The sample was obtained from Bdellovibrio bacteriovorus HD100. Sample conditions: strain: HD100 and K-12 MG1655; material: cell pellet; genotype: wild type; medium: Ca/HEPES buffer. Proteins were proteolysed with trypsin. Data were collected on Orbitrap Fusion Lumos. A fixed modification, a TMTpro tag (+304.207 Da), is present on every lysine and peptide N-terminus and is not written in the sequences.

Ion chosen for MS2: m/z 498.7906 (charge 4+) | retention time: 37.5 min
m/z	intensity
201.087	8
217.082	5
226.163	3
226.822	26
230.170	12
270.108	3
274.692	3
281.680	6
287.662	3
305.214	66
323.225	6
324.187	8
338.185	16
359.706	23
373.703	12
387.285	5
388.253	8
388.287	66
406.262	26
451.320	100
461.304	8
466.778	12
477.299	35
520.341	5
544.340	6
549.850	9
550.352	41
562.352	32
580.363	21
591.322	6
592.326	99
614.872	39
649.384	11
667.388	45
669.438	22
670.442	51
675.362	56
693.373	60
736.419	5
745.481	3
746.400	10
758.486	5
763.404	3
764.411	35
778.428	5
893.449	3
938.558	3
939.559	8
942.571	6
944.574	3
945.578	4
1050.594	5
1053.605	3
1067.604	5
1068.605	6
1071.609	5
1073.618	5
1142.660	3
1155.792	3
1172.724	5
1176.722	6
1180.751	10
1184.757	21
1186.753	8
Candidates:
1) TADTAEKSEK, probability 99%
Formula: C67[13C]21H149N15[15N]6O29 | Calculated monoisotopic mass: 1991.1357 Da | Precursor error: -1.2 ppm | Share of listed intensity explained: 63% | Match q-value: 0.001 | Species: Bdellovibrio bacteriovorus | Neutral mass: 1991.133 Da
Identified fragments: y1 (451.320); y1++ (226.163); y2 (580.363); y3 (667.388); y4++ (550.352); y5++ (614.872); b1 (406.262); b2 (477.299); b3 (592.326); b4 (693.373); b5 (764.411); b6 (893.449); y2-H2O (562.352); y2-H2O++ (281.680); y3-H2O (649.384); b4-H2O (675.362); b5-H2O (746.400); a5 (736.419); AE internal (201.087); DT internal (217.082); KS internal (520.341); EKSE internal (778.428); tag ion (305.214)